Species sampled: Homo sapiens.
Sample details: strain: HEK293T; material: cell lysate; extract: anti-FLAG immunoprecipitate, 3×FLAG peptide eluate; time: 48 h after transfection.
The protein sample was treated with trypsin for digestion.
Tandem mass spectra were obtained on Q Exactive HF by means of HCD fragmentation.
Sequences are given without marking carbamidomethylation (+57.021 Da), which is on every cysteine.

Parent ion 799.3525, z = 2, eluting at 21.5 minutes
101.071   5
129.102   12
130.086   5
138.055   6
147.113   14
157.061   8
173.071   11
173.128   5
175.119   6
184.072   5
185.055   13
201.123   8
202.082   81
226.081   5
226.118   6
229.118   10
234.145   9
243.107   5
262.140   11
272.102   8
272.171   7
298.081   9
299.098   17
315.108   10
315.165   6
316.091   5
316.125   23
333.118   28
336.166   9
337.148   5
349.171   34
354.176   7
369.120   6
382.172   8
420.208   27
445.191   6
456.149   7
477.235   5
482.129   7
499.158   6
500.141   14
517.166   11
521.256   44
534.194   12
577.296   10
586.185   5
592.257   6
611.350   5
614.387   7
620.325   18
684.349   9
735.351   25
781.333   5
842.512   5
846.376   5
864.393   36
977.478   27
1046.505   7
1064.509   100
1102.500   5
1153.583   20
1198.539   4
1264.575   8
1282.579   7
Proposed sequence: SNNW[Dioxidation]SLEDVTASDK
Conf.: 90%
Formula: C65H100N18O29
Monoisotopic mass: 1596.6904 Da
Share of listed intensity explained: 68%
Cleavages seen: 12 of 13
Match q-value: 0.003
Protein match: Maternal embryonic leucine zipper kinase (MELK, Q14680)
Organism: Homo sapiens
Neutral mass: 1596.690 Da
Explained peaks: 129.10 -> y1-H2O | 130.09 -> y1-NH3 | 147.11 -> y1 | 173.13 -> SL-CO internal | 184.07 -> b2-H2O | 185.06 -> b2-NH3 | 201.12 -> SL internal | 202.08 -> b2 | 262.14 -> y2 | 299.10 -> b3-NH3 | 316.13 -> b3 | 333.12 -> NW[Dioxidation] internal | 349.17 -> y3 | 420.21 -> y4 | 445.19 -> SLED internal | 517.17 -> b4-NH3 | 521.26 -> y5 | 534.19 -> b4 | 620.33 -> y6 | 735.35 -> y7 | 846.38 -> y8-H2O | 864.39 -> y8 | 977.48 -> y9 | 1046.51 -> y10-H2O | 1064.51 -> y10 | 1264.58 -> y11-H2O | 1282.58 -> y11